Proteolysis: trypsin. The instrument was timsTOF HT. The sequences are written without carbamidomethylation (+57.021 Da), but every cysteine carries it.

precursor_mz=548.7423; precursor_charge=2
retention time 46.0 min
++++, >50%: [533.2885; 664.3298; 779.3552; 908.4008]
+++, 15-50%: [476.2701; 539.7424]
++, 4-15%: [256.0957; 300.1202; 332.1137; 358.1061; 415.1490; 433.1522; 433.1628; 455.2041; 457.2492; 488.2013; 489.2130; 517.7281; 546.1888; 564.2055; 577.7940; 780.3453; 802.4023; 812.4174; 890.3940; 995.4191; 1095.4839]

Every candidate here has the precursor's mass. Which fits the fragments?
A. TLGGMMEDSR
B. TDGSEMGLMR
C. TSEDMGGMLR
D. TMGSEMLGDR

C.

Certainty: 99%
What each peak is:
300.1202 → b3-H2O
415.1490 → b4-H2O
433.1522 → b4
476.2701 → y4
489.2130 → y9-H2O++
533.2885 → y5
539.7424 → parent-H2O++
546.1888 → b5-H2O
564.2055 → b5
664.3298 → y6
779.3552 → y7
890.3940 → y8-H2O
908.4008 → y8
995.4191 → y9